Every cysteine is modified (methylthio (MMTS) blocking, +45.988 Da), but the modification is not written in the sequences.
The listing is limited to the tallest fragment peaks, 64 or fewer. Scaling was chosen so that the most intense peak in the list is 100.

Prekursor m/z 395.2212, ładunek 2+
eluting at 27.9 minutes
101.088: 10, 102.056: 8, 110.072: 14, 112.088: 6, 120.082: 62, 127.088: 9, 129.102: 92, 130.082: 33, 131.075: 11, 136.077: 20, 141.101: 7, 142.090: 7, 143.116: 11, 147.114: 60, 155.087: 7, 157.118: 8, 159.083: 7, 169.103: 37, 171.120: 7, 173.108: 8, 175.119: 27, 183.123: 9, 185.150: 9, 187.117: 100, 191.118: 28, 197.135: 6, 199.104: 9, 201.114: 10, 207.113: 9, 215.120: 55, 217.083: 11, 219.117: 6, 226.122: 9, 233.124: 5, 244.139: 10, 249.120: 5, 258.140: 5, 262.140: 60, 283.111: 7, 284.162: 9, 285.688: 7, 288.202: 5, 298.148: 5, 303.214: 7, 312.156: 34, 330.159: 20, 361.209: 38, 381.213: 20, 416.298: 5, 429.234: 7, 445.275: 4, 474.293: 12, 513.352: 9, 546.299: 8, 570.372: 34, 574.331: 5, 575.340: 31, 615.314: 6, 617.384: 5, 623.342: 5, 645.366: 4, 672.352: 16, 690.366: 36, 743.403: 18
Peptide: VDTLVDK, probability 99%
Modified residues: none
Molecular formula: C34H60N8O13
Monoisotopic mass: 788.4280 Da
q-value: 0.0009
Measured neutral mass: 788.428 Da
Residues whose order the peaks leave open: none
Peak assignments:
101.088: 10 [none], 102.056: 8 [none], 110.072: 14 [none], 112.088: 6 [none], 120.082: 62 [none], 127.088: 9 [none], 129.102: 92 [y1-H2O], 130.082: 33 [none], 131.075: 11 [none], 136.077: 20 [none], 141.101: 7 [none], 142.090: 7 [none], 143.116: 11 [none], 147.114: 60 [y1], 155.087: 7 [none], 157.118: 8 [none], 159.083: 7 [none], 169.103: 37 [none], 171.120: 7 [none], 173.108: 8 [none], 175.119: 27 [none], 183.123: 9 [none], 185.150: 9 [none], 187.117: 100 [none], 191.118: 28 [none], 197.135: 6 [none], 199.104: 9 [none], 201.114: 10 [none], 207.113: 9 [none], 215.120: 55 [none], 217.083: 11 [none], 219.117: 6 [none], 226.122: 9 [none], 233.124: 5 [none], 244.139: 10 [none], 249.120: 5 [none], 258.140: 5 [none], 262.140: 60 [y2], 283.111: 7 [none], 284.162: 9 [none], 285.688: 7 [none], 288.202: 5 [none], 298.148: 5 [none], 303.214: 7 [none], 312.156: 34 [none], 330.159: 20 [none], 361.209: 38 [y3], 381.213: 20 [none], 416.298: 5 [none], 429.234: 7 [b4], 445.275: 4 [none], 474.293: 12 [y4], 513.352: 9 [none], 546.299: 8 [none], 570.372: 34 [none], 574.331: 5 [none], 575.340: 31 [y5], 615.314: 6 [none], 617.384: 5 [none], 623.342: 5 [none], 645.366: 4 [none], 672.352: 16 [y6-H2O], 690.366: 36 [y6], 743.403: 18 [none]

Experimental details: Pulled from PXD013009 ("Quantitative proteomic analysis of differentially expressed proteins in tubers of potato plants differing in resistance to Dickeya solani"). Biological source: Solanum tuberosum. The study compares tuber proteomes of potato cultivars and diploid Solanum hybrid clones that are highly resistant or susceptible to the soft-rot bacterium Dickeya solani. Tubers were wounded and inoculated with bacteria, mock-inoculated with water, or left intact, and sampled 8 hours later for label-free proteomics. Recorded for this sample: material: tuber tissue. Cleaved with trypsin. Tandem mass spectra were obtained on Q Exactive.